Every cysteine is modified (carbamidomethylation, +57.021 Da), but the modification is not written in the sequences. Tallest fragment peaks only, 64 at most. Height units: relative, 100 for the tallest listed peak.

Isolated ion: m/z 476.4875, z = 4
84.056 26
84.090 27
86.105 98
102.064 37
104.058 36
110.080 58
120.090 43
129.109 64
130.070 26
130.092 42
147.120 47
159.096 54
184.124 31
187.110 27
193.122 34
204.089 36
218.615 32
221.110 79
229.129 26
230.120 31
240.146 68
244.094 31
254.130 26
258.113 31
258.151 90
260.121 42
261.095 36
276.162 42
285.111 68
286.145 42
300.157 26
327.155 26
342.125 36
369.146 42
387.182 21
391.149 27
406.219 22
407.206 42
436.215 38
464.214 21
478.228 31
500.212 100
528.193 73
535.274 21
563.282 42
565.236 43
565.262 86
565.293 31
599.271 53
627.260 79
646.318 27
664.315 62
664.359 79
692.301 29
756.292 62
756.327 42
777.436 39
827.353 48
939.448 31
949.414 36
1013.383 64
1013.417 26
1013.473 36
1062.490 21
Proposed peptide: HM[+15.9949]GWVEAADLIVSAMEK (prob. 0.98)
Mods: oxidation on M2
Calculated mass: 1901.9016 Da
Error: +10.1 ppm
Bond coverage: 13 of 16
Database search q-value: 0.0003
Protein: Isocitrate dehydrogenase [NADP] (icd, P56063)
Taxon: Helicobacter pylori
Residues the ladder does not order: H1-M2, A8-D9, E16-K17
Annotation: 130.07 y2-NH3²⁺, 258.11 internal-AAD, 258.15 y2-H2O, 276.16 y2, 285.11 b2, 300.16 internal-VEA, 342.13 b3, 391.15 internal-M[+15.9949]GW, 407.21 y3, 478.23 y4, 500.21 a4, 528.19 b4, 563.28 b5-CH4SO, 565.26 y5, 565.29 y11-H2O²⁺, 599.27 a5, 627.26 b5, 646.32 y6-H2O, 664.32 y6, 756.33 b6, 777.44 y7, 827.35 b7, 949.41 b9-CH4SO, 1013.42 b9, 1062.49 b10-CH4SO

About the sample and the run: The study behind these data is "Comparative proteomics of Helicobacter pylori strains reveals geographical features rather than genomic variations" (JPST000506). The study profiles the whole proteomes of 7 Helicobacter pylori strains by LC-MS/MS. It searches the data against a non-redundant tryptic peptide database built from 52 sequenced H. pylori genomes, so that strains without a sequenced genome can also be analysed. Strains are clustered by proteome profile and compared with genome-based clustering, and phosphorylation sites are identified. Sample details: organism: Helicobacter pylori. Cleavage enzyme: trypsin.